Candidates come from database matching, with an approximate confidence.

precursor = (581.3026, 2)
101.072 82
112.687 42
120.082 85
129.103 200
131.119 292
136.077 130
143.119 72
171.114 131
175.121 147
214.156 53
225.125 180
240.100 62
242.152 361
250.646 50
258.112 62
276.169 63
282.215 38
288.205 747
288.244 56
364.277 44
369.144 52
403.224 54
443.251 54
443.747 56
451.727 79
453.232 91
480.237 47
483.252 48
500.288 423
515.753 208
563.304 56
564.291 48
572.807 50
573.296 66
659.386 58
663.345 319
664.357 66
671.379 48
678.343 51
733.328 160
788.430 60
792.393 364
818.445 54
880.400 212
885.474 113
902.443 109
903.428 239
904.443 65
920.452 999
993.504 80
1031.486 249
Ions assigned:
101.07  Imm-Q
136.08  Imm-Y
175.12  y1
214.16  a2
225.13  b2-NH3
240.10  int(QE-H2O)
242.15  b2
250.65  y4 2+
258.11  int(QE)
288.21  y2
403.22  y3
451.73  y7-H2O 2+
483.25  y4-NH3
500.29  y4
515.75  y8-H2O 2+
663.35  y5
792.39  y6
902.44  y7-H2O
903.43  y7-NH3
920.45  y7
1031.49  y8-NH3
Hits:
1. LQQEYPDLR: 0.99
Elemental formula: C51H80N14O17 | Calculated monoisotopic mass: 1160.5826 Da | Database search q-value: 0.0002 | From protein: histidine kinase (C3Y92_00890, A0A4P6HFE3)

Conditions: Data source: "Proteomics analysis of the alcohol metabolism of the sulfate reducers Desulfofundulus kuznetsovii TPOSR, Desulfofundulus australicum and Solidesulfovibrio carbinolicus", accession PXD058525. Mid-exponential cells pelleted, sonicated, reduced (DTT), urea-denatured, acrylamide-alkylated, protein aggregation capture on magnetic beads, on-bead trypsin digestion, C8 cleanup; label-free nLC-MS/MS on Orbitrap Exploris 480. Recorded for this sample: material: cells; genotype: wild type; treatment: electron donor: ethanol; dose: 20 mM; medium: sulfate basal medium with cobalt and vitamin B12; time: mid-exponential phase. Proteins were subjected to digestion with trypsin. Peptides were fragmented with HCD and the spectra were recorded on Orbitrap Exploris 480.